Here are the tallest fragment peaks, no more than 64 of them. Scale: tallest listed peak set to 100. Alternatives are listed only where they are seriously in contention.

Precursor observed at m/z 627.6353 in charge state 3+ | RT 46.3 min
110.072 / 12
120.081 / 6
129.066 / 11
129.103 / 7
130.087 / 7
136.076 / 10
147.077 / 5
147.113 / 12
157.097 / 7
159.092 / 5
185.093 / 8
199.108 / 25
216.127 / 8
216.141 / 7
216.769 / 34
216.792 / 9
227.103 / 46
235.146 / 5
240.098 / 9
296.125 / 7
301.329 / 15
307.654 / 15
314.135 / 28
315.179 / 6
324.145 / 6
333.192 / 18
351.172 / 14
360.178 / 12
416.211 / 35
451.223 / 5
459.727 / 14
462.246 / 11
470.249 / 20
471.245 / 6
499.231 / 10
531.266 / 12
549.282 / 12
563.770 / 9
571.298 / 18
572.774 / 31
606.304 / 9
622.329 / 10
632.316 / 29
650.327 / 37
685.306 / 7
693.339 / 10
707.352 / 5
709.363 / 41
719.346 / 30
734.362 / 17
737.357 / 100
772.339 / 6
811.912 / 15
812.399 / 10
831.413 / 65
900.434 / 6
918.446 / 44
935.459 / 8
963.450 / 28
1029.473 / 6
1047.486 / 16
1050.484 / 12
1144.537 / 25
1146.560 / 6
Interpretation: RTGFSTSPESPYTHWK
Estimated confidence: 99%
Other candidates: none found
Formula: C85H121N23O26; Calculated mass: 1879.8853 Da; Matched intensity: 81%; Backbone bonds with an ion: 13 of 15; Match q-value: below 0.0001; Protein match: Protein arginine N-methyltransferase 1 (Prmt1, Q9JIF0); Residues: 298-313; Taxon: Mus musculus; Precursor neutral mass: 1879.884 Da; Stretches of unproven order: R1-G3
Identified fragments: 110.072 (H immonium); 120.081 (F immonium); 129.103 (y1-H2O+); 130.087 (y1-NH3+); 136.076 (Y immonium); 147.113 (y1+); 157.097 (int SP-CO); 159.092 (W immonium); 185.093 (int SP); 199.108 (int PE-CO); 227.103 (int PE); 296.125 (int SPE-H2O); 314.135 (int SPE); 315.179 (b3+); 324.145 (int HW); 333.192 (y2+); 360.178 (b7-H2O++); 416.211 (y6++); 459.727 (y7++); 462.246 (b4+); 470.249 (y3+); 499.231 (int PYTH); 531.266 (b5-H2O+); 549.282 (b5+); 563.770 (y9-H2O++); 571.298 (y4+); 572.774 (y9++); 622.329 (a6+); 632.316 (b6-H2O+); 650.327 (b6+); 685.306 (int PYTHW); 709.363 (a7+); 719.346 (b7-H2O+); 734.362 (y5+); 737.357 (b7+); 831.413 (y6+); 900.434 (y7-H2O+); 918.446 (y7+); 935.459 (a9+); 963.450 (b9+); 1029.473 (y8-H2O+); 1047.486 (y8+); 1050.484 (b10+); 1144.537 (y9+)

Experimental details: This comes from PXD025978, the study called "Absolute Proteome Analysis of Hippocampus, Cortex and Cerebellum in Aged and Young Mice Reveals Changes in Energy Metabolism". The sample material stems from Mus musculus. Digestion protease: trypsin. Mass spectrometer: Q Exactive HF. Fragmentation method: HCD.